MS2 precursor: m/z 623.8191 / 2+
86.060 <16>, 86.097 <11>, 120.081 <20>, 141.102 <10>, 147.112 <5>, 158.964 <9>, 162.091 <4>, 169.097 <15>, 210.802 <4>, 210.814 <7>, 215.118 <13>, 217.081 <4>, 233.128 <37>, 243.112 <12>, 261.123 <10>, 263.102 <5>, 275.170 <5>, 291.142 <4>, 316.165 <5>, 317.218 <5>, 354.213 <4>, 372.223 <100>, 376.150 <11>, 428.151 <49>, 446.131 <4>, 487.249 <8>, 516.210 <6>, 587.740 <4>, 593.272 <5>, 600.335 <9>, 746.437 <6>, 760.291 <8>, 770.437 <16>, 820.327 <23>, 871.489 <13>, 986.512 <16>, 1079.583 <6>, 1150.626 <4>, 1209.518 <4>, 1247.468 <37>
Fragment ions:
147.112 → y1 +K
275.170 → y3 +GA
372.223 → y4 +P
487.249 → y5 +D
600.335 → y6 +I
770.437 → y8 +GL
871.489 → y9 +T
986.512 → y10 +D
261.123 → b2 +[+42.0106]-AF
376.150 → b3 +D
354.213 → y4-H2O
243.112 → b2-H2O
516.210 → b5-H2O
86.060 → a1
233.128 → a2
217.081 → int DT
263.102 → int FD
86.097 → imm(L/I)
120.081 → imm(F)
Peptide call: [+42.0106]-AFDTGLIDPGAK
Est. probability: 0.85
Modified residues: acetylation on the N-terminus | Molecular formula: C56H87N13O19 | Calculated mass: 1245.6241 Da | Explained intensity: 58% | Bond coverage: 8 of 11 | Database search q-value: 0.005 | Protein's organism: Nitrososphaera viennensis | Neutral mass: 1245.624 Da | Order taken from the database: A1-F2, G5-L6, G10-A11

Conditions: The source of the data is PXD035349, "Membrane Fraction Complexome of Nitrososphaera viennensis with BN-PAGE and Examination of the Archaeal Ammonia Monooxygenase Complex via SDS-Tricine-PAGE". Sample source (organism): Nitrososphaera viennensis EN76. Digest: trypsin. The data come from Q Exactive HF. Where isotope peaks gave a fragment's charge, it was converted to its singly charged m/z.